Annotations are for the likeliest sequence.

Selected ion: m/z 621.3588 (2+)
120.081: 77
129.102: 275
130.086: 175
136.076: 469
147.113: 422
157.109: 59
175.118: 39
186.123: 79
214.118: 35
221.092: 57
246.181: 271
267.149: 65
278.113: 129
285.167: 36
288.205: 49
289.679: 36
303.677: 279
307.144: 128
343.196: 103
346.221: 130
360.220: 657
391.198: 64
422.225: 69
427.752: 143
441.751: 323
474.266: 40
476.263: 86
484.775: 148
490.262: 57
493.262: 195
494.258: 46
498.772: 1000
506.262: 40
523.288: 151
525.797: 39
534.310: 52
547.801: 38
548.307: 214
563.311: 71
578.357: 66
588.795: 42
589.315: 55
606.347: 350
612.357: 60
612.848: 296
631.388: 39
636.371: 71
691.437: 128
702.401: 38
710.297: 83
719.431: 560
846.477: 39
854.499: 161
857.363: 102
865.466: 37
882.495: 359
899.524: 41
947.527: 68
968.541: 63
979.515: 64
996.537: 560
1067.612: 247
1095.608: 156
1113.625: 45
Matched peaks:
147.11 y1
246.18 y2
360.22 y3
523.29 y4
636.37 y5
285.17 b2
422.23 b3
493.26 b4
606.35 b5
303.68 b5^2
719.43 b6
882.50 b7
441.75 b7^2
996.54 b8
498.77 b8^2
1095.61 b9
548.31 b9^2
129.10 y1-18
130.09 y1-17
343.20 y3-17
506.26 y4-17
589.32 b5-17
702.40 b6-17
865.47 b7-17
979.52 b8-17
490.26 b8-17^2
691.44 a6
854.50 a7
968.54 a8
1067.61 a9
612.36 precursor-18^2
612.85 precursor-17^2
186.12 int NV-28
214.12 int NV
278.11 int YN
391.20 int LYN
136.08 immonium Y
Putative peptide: RQHALLYNVK [very strong, 99%]
Calculated mass: 1240.7040 Da | Precursor mass error: -0.8 ppm | Intensity explained: 82% | Backbone bonds with an ion: 8 of 9 | Stretches of unproven order: R1-Q2

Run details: Sample details: run type: standard. Frag. method: HCD. Sample: chemically synthesised peptides.